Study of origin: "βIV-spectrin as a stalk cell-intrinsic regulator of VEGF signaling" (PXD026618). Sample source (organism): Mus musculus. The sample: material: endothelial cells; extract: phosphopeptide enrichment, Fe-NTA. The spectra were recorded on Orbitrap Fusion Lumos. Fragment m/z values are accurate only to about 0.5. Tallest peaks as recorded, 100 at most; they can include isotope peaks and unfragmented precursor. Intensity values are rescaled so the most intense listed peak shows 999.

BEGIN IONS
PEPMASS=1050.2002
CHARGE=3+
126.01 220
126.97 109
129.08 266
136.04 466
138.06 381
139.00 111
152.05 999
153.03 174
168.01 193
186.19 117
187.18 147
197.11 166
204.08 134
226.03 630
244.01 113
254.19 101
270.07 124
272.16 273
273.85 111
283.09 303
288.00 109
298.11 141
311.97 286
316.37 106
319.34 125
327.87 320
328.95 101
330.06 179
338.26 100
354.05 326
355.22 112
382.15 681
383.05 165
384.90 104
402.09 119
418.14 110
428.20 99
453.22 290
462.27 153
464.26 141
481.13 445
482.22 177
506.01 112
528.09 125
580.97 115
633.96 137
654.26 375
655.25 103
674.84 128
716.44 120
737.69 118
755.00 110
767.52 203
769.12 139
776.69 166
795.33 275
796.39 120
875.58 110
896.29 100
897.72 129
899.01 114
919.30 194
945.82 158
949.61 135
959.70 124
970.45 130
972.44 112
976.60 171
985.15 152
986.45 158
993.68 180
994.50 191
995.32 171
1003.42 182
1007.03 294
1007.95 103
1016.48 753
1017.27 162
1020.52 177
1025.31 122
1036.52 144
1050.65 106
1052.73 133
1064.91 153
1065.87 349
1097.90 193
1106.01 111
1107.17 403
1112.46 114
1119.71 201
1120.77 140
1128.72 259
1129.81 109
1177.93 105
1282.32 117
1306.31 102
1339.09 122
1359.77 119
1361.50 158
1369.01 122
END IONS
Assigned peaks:
* 272.16 = y2
* 428.20 = y3
* 654.26 = y5
* 327.87 = y5 2+
* 1016.48 = y18 2+
* 1064.91 = y19 2+
* 795.33 = b7
* 1020.52 = b9
* 1107.17 = b21 2+
* 298.11 = b2-NH3
* 1003.42 = b9-NH3
* 1369.01 = y25 2+ or y26-H3PO4 2+
* 655.25 = y5 M+1
* 796.39 = b7 M+1
Putative IDs:
* KWPQGVVPQPPPSTPATTEITTT(+79.97)PERPR (fairly high)
Precursor mass error: +1.1 ppm; Matched intensity: 18%; Bond coverage: 7 of 27; Protein: Multifunctional protein CAD (Cad, B2RQC6); Position in protein: 1811-1838; Organism: Mus musculus; Order not fixed by the main ion series: K1-V7, P8-Q9, P11-T21, T22-T23, P24-E25, P27-R28